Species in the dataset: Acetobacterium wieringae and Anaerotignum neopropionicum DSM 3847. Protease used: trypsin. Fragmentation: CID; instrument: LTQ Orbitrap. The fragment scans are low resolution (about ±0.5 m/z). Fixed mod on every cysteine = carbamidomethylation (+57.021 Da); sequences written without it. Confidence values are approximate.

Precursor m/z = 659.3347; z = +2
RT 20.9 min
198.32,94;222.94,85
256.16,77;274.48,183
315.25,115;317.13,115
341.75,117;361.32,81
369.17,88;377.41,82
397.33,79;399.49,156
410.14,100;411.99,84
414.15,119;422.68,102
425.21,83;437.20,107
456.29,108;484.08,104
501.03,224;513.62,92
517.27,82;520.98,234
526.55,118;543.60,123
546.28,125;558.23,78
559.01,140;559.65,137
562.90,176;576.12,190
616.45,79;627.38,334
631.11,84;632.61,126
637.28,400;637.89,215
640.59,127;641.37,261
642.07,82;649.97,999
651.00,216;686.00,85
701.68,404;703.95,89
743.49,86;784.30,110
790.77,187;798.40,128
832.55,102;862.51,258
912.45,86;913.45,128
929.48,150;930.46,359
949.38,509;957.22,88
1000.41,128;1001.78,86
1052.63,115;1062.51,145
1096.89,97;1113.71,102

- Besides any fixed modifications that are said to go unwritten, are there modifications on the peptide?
  No, there is none to report.

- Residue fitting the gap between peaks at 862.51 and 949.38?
  That is a gap of 86.87, so it matches serine (S) (residue mass 87.03).

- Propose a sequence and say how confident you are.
  VGVLSTENEDVR (prob. 99%)

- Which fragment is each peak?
  862.51 (y7) | 949.38 (y8) | 1062.51 (y9) | 369.17 (b4) | 456.29 (b5) | 929.48 (b9) | 912.45 (b9-17) | 649.97 (parent-18^2)

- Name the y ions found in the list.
  y7, y8 and y9.

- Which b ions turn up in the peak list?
  b4, b5 and b9.

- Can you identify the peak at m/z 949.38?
  Peak m/z 949.38 -> y8: the last 8 residues (STENEDVR), charge 1+.

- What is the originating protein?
  Hydroxylamine reductase (hcp_3, A0A136WEP1, Anaerotignum neopropionicum), residues 129 to 140; the same sequence is also encoded elsewhere (other genes: 1).